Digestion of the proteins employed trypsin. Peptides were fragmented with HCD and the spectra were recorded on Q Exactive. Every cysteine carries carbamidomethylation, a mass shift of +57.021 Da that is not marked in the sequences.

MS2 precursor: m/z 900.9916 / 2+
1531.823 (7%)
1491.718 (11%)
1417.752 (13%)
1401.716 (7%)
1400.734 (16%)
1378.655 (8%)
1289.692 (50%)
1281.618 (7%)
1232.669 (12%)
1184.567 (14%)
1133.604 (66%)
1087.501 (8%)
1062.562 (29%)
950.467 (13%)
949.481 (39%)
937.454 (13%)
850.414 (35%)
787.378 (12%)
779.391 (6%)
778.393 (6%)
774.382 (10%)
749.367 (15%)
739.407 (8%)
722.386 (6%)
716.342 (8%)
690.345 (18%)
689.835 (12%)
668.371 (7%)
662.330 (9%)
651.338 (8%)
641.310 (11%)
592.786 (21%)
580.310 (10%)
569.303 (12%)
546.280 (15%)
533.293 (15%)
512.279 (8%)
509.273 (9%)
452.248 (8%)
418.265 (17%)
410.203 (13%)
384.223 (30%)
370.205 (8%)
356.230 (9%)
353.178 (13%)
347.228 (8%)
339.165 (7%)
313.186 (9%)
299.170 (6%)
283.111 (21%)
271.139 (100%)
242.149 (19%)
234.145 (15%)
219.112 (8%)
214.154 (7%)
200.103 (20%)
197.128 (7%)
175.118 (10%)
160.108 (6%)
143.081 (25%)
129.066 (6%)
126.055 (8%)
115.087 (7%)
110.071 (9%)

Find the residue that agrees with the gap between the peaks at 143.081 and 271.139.
The gap equals 128.058 and corresponds to glutamine (Q), which has a residue mass of 128.059.

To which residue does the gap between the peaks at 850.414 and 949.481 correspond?
Spacing 99.067 -> valine (V), residue mass 99.068.

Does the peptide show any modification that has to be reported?
No modification to report.

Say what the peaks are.
234.15,y2
347.23,y3
418.27,y4
533.29,y5
662.33,y6
749.37,y7
850.41,y8
949.48,y9
1062.56,y10
1133.60,y11
1232.67,y12
1289.69,y13
1417.75,y14
143.08,b2
271.14,b3
384.22,b4
512.28,b5
569.30,b6
668.37,b7
739.41,b8
1400.73,y14-NH3
651.34,b7-NH3
722.39,b8-NH3
115.09,a2
356.23,a4
200.10,internal AQ
214.15,internal QL-CO
242.15,internal QL
299.17,internal LQG
313.19,internal AQL
370.21,internal QLQ

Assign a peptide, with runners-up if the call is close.
1. AAQLQGVAIVTSEDALSK (confidence 99%)

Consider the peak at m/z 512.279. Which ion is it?
That peak, m/z 512.279, is b5: the first 5 residues (AAQLQ), charge 1+.

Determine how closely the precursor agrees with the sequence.
The mass error is +3.2 ppm, as the calculated m/z is 900.9887.

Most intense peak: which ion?
m/z 271.139 corresponds to b3, i.e. the first 3 residues (AAQ), charge 1+.

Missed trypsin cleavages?
None present.